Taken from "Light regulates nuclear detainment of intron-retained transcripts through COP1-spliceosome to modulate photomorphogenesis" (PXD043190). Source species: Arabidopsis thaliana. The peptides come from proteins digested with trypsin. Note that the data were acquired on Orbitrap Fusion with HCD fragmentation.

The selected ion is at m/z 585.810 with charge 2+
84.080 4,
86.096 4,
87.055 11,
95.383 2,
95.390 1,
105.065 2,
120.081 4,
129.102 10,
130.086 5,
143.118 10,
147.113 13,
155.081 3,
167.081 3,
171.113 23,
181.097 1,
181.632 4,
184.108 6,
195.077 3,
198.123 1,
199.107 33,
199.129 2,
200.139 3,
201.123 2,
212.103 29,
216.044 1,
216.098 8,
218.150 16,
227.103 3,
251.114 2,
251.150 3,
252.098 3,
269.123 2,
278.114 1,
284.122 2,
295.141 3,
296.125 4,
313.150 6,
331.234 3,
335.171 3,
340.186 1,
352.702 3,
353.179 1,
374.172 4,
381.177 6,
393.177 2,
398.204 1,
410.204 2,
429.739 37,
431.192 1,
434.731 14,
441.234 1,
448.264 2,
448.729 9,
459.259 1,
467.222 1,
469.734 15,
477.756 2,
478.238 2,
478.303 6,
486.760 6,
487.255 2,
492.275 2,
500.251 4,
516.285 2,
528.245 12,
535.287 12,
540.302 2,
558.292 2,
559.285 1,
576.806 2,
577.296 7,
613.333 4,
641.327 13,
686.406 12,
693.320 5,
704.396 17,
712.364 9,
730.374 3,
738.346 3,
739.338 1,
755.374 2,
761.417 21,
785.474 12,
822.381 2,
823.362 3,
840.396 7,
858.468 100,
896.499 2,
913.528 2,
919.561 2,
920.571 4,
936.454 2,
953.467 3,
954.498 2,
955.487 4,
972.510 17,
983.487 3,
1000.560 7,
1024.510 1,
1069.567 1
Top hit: TPNPGPEFIAK
Chance of being right: 99%
Chemical formula: C54H83N13O16
Calculated monoisotopic mass: 1169.6081 Da
Intensity explained: 74%
Bonds covered: 9 of 10
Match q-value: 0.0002
Order taken from the database: P6-E7
Peak identities:
84.080: immonium K-NH3
86.096: immonium L/I
87.055: immonium N
120.081: immonium F
129.102: y1-H2O
130.086: y1-NH3
147.113: y1
155.081: internal PG
171.113: a2
181.097: b2-H2O
184.108: internal PN-CO
199.107: b2
200.139: y2-H2O
201.123: y2-NH3
212.103: internal PN
218.150: y2
227.103: internal PE
269.123: internal NPG
284.122: internal GPE
295.141: b3-H2O
296.125: b3-NH3
313.150: b3
331.234: y3
352.702: y6++
374.172: internal PEF
381.177: internal PGPE
393.177: b4-NH3
410.204: b4
429.739: y8++
431.192: internal GPEF
467.222: b5
477.756: y9-H2O++
478.303: y4
486.760: y9++
487.255: internal PEFI
528.245: internal PGPEF
535.287: y10++
558.292: internal PEFIA
576.806: precursor-H2O++
577.296: precursor-NH3++
641.327: internal PGPEFI
693.320: b7
704.396: y6
761.417: y7
822.381: b8-H2O
823.362: b8-NH3
840.396: b8
858.468: y8
936.454: b9-NH3
953.467: b9
954.498: y9-H2O
955.487: y9-NH3
972.510: y9
1024.510: b10
1069.567: y10